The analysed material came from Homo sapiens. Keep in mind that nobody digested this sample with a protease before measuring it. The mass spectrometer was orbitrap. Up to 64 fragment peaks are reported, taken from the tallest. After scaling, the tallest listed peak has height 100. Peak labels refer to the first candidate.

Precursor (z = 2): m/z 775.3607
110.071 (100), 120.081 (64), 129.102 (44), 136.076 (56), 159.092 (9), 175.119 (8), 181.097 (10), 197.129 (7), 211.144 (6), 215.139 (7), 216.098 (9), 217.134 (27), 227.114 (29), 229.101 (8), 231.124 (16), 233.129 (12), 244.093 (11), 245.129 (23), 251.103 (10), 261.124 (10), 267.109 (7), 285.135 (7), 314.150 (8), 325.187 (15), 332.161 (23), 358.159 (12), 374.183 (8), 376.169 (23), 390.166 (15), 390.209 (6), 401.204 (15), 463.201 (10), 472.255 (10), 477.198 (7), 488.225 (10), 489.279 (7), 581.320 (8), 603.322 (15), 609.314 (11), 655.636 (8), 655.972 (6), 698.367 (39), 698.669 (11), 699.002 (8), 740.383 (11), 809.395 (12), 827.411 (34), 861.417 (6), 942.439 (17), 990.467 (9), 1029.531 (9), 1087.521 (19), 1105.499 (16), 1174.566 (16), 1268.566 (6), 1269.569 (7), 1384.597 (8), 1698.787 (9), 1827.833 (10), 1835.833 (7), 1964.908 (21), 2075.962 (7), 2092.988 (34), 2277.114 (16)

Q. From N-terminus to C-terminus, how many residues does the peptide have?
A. It contains 13 residues.

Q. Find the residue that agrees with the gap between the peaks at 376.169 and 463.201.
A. A gap of 87.032 fits serine (S), residue mass 87.032.

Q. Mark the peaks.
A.
m/z 227.114: y(2)
m/z 374.183: y(3)
m/z 488.225: y(4)
m/z 698.367: y(6)
m/z 827.411: y(7)
m/z 990.467: y(8)
m/z 1087.521: y(9)
m/z 229.101: b(2)
m/z 376.169: b(3)
m/z 463.201: b(4)
m/z 809.395: y(7)-18
m/z 358.159: b(3)-18
m/z 211.144: internal-PL
m/z 217.134: internal-PF-28
m/z 233.129: internal-PY-28
m/z 245.129: internal-PF
m/z 261.124: internal-PY
m/z 285.135: internal-FH
m/z 314.150: internal-PFS-18
m/z 325.187: internal-PLN
m/z 332.161: internal-PFS
m/z 390.166: internal-PYE
m/z 472.255: internal-PLNF
m/z 477.198: internal-SPYE
m/z 609.314: internal-PLNFH
m/z 110.071: immonium H
m/z 120.081: immonium F
m/z 136.076: immonium Y

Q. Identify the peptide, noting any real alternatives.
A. MPFSPYEPLNFHA - 0.99

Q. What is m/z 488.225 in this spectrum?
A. The peak at m/z 488.225 belongs to y(4), i.e. the last 4 residues (NFHA), charge 1+.